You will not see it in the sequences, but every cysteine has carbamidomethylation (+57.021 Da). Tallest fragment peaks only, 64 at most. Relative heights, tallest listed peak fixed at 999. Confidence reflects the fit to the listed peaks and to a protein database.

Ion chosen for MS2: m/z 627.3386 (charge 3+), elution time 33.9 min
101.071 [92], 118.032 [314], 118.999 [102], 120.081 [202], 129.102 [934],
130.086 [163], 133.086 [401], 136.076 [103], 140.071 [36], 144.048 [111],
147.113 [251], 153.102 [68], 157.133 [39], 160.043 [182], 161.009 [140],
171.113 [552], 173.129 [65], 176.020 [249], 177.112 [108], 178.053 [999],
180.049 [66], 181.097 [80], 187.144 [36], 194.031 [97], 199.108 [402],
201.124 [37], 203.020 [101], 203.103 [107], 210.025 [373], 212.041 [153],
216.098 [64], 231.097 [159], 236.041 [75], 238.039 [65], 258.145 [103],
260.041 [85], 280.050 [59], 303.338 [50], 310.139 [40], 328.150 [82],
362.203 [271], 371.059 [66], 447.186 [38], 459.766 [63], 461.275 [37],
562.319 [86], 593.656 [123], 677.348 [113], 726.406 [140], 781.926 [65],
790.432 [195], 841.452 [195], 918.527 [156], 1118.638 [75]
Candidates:
1) TPTEFSVTVKLDTVSQK - 0.98
Molecular formula: C83H138N20O29; Monoisotopic mass: 1878.9939 Da; Bonds covered: 11 of 16; Observed mass: 1878.994 Da; Residues whose order the peaks leave open: T3-E4, F5-V7, T8-V9, S15-Q16
Annotation: 147.113 (y1) | 362.203 (y3) | 461.275 (y4) | 562.319 (y5) | 677.348 (y6) | 790.432 (y7) | 918.527 (y8) | 459.766 (y8++) | 1118.638 (y10) | 726.406 (y13++) | 841.452 (y15++) | 593.656 (y16+++) | 199.108 (b2) | 129.102 (y1-H2O) | 130.086 (y1-NH3) | 258.145 (y2-NH3) | 781.926 (y14-H2O++) | 181.097 (b2-H2O) | 171.113 (a2) | 310.139 (int. PTE-H2O) | 328.150 (int. PTE) | 101.071 (immonium Q) | 120.081 (immonium F)

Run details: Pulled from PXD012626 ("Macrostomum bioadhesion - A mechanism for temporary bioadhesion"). The sample originates from Macrostomum lignano. The sample was digested using trypsin. Acquisition: HCD on Q Exactive.